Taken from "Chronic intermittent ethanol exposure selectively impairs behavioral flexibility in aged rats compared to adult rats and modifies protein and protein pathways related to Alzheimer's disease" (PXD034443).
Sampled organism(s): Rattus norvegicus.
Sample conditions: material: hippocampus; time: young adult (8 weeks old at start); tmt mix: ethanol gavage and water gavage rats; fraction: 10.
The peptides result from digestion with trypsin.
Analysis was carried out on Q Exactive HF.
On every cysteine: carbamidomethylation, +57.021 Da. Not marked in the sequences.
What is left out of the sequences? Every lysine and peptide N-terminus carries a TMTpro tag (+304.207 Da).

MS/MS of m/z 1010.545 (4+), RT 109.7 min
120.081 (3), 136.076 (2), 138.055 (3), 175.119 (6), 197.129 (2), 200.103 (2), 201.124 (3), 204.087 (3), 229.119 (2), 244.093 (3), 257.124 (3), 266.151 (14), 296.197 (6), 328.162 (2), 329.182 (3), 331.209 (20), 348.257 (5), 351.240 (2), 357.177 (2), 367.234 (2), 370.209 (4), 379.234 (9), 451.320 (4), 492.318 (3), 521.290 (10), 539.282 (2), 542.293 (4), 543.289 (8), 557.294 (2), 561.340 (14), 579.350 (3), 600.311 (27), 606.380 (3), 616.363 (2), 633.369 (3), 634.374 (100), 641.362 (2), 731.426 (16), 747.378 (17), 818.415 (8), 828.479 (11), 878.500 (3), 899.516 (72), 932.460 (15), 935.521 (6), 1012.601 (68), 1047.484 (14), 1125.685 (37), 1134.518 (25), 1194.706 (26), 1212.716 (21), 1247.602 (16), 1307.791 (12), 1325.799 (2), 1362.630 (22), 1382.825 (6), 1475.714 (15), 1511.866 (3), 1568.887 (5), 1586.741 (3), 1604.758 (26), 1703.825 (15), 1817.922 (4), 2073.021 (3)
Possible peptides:
  SEIPPALISLGEGLITAGAQLVELDLSDNAFGPDGVR (confident, 99%)
PTMs: only the fixed ones
Elemental formula: C173[13C]7H293N43[15N]2O59
Calculated mass: 4038.1486 Da
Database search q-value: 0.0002
Residues the ladder does not order: S1-E2, L14-A17, G18-L21, P33-D34, G35-V36
Annotation: 120.08 (Imm-F), 175.12 (y1+), 200.10 (internal AQ), 201.12 (internal IS), 229.12 (internal VE), 244.09 (internal GEG), 257.12 (internal GAQ), 266.15 (internal PPA), 328.16 (internal AGAQ), 331.21 (y3+), 357.18 (internal LGEG), 370.21 (internal GAQL), 379.23 (internal IPPA), 492.32 (internal PPALI), 521.29 (b2+), 543.29 (y5+), 579.35 (internal PPALIS), 600.31 (y6+), 606.38 (a3+), 616.36 (b3-H2O+), 634.37 (b3+), 731.43 (b4+), 747.38 (y7+), 818.42 (y8+), 828.48 (b5+), 899.52 (b6+), 932.46 (y9+), 1012.60 (b7+), 1047.48 (y10+), 1125.69 (b8+), 1134.52 (y11+), 1194.71 (b9-H2O+), 1212.72 (b9+), 1247.60 (y12+), 1307.79 (b10-H2O+), 1325.80 (b10+), 1362.63 (y13+), 1382.83 (b11+), 1475.71 (y14+), 1511.87 (b12+), 1568.89 (b13+), 1586.74 (y15-H2O+), 1604.76 (y15+), 1703.83 (y16+), 2073.02 (y20+)